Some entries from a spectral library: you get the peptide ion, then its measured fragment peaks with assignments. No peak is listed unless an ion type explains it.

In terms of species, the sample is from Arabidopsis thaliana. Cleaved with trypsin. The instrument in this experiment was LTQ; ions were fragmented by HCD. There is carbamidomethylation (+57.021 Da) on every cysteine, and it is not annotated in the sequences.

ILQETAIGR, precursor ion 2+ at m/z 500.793
101.071 50 imm(Q)
143.118 17 int IG-28
157.133 21 int AI-28
158.092 7 y(1)-17
171.113 13 int IG
175.119 60 y(1)
185.128 16 int AI
199.180 100 a(2)
227.175 37 b(2)
230.112 8 int QE-28
232.140 30 y(2)
242.149 28 int LQ
258.107 9 int QE
345.223 16 y(3)
355.235 10 b(3)
378.703 51 y(7)-18^2
416.262 20 y(4)
517.309 40 y(5)
628.344 6 y(6)-18
646.350 65 y(6)
756.397 11 y(7)-18
757.375 22 y(7)-17
774.409 91 y(7)
887.500 19 y(8)
Assignment confidence: 0.99

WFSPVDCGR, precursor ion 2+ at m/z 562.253
120.081 32 imm(F)
159.091 68 imm(W)
169.133 34 int PV-28
175.119 25 y(1)
185.092 8 int SP
197.128 19 int PV
306.159 69 a(2)
334.154 24 b(2)
352.163 23 y(6)^2
392.170 39 y(3)
421.186 12 b(3)
507.198 19 y(4)
606.265 13 y(5)
703.316 69 y(6)
790.349 100 y(7)
937.419 24 y(8)
Assignment confidence: 0.99